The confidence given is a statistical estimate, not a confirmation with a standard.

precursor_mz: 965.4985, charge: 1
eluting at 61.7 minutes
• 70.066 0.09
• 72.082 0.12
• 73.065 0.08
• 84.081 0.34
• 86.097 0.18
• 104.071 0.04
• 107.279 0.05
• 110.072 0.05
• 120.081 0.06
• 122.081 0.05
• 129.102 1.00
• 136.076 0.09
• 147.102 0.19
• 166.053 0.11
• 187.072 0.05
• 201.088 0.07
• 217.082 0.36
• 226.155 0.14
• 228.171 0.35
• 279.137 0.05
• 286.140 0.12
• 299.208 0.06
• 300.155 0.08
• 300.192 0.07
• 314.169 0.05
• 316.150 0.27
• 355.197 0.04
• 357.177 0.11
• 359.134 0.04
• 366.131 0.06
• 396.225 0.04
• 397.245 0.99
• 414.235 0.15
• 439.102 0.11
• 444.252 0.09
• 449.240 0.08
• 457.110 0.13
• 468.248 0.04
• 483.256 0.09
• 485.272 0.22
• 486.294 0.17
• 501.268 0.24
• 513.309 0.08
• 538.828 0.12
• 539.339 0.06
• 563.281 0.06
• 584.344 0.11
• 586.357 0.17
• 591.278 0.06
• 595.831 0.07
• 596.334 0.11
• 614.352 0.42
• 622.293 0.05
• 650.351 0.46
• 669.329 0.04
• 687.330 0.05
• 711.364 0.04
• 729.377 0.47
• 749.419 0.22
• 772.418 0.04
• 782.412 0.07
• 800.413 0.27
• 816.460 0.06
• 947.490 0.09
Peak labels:
72.082 imm. V
84.081 imm. K-NH3
86.097 imm. L/I
120.081 imm. F
217.082 b2
286.140 internal GLD
299.208 internal KGL
300.155 internal LDA
316.150 b3
357.177 internal GLDA
414.235 internal EVKG
483.256 b5-H2O
501.268 b5
586.357 a6
596.334 b6-H2O
614.352 b6
650.351 y6
711.364 b7-H2O
729.377 b7
749.419 y7
772.418 a8
800.413 b8
947.490 prec-H2O
Peptide: SEVKGLDAF 99%
Cleavages seen: 6 of 8; From protein: Tetratricopeptide repeat protein 27 (TTC27, Q6P3X3); Species: Homo sapiens; Observed mass: 964.491 Da; Residues whose order the peaks leave open: S1-E2, K4-G5

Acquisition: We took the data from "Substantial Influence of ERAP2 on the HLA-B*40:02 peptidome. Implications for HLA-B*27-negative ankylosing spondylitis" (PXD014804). Sample from Homo sapiens. Experimental condition: strain: HMy2.C1R transfected with HLA-B*40:02; material: B lymphoblastoid cells; extract: HLA class I-bound peptides (W6/32 immunoaffinity, acid elution). The samples were not digested with a protease. Acquisition details: instrument Q Exactive, fragmentation HCD.